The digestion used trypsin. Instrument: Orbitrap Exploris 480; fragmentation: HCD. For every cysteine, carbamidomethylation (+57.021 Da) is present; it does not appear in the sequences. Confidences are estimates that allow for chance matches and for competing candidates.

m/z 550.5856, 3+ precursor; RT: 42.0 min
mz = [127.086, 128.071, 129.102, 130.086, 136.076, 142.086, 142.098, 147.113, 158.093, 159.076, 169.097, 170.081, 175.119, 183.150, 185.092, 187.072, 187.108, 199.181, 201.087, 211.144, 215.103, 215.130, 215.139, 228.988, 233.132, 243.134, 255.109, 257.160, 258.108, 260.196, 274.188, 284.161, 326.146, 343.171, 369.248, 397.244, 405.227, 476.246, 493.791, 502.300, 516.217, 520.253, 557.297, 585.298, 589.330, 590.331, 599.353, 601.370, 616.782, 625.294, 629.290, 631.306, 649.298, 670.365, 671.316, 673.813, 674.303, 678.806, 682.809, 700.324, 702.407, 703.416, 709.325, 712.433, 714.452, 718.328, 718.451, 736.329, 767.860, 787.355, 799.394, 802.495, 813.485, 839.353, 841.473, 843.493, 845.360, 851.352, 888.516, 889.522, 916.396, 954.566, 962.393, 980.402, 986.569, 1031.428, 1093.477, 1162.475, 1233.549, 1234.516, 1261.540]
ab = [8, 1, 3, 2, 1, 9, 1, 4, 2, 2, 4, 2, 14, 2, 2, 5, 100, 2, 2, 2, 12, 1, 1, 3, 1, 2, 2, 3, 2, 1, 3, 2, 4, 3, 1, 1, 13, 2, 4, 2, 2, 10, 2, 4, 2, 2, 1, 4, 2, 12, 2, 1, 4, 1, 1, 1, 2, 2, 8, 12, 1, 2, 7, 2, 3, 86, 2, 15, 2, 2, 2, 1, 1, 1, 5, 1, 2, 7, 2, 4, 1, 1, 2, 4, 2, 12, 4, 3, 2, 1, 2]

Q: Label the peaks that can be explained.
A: 175.119 -> y1, 274.188 -> y2, 405.227 -> y3, 520.253 -> y4, 649.298 -> y5, 736.329 -> y6, 851.352 -> y7, 980.402 -> y8, 1093.477 -> y9, 625.294 -> y10 2+, 682.809 -> y11 2+, 718.328 -> y12 2+, 767.860 -> y13 2+, 215.103 -> b2, 799.394 -> b7, 158.093 -> y1-NH3, 257.160 -> y2-NH3, 962.393 -> y8-H2O, 616.782 -> y10-NH3 2+, 709.325 -> y12-H2O 2+, 187.108 -> a2, 159.076 -> int AD-CO, 187.072 -> int AD, 215.139 -> int LE-CO, 243.134 -> int LE, 343.171 -> int ADR

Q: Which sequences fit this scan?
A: DVADRLEDSEDMVR (confidence 99%)
Probable co-eluting peptide: LPSVLISAGNK, 2+, precursor 549.83. Ions: 147.113 -> y1, 211.144 -> b2, 397.244 -> b4, 476.246 -> y5, 589.330 -> y6, 888.516 -> y9